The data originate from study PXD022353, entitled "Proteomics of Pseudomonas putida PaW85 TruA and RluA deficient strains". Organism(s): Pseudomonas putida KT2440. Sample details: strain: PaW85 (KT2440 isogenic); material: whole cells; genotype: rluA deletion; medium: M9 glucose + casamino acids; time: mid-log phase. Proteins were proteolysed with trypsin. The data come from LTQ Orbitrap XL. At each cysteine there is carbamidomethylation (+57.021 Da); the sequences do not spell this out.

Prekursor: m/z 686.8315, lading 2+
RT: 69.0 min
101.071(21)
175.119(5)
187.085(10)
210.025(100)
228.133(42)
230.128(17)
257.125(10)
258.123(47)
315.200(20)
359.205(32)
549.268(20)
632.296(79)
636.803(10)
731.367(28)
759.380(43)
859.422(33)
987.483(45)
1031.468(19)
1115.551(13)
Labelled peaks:
y(1): 175.119
y(3): 359.205
y(6): 632.296
y(7): 731.367
y(8): 859.422
y(9): 987.483
y(10): 1115.551
b(2): 258.123
y(10)-H2O++: 549.268
a(2): 230.128
QV internal: 228.133
QQ internal: 257.125
imm. Q: 101.071
Call: AWQQQVGDTPSR [moderate]; alternatively AWQQQVGSEPSR [very weak]
The evidence is split between these peptides.
Precursor neutral mass: 1371.648 Da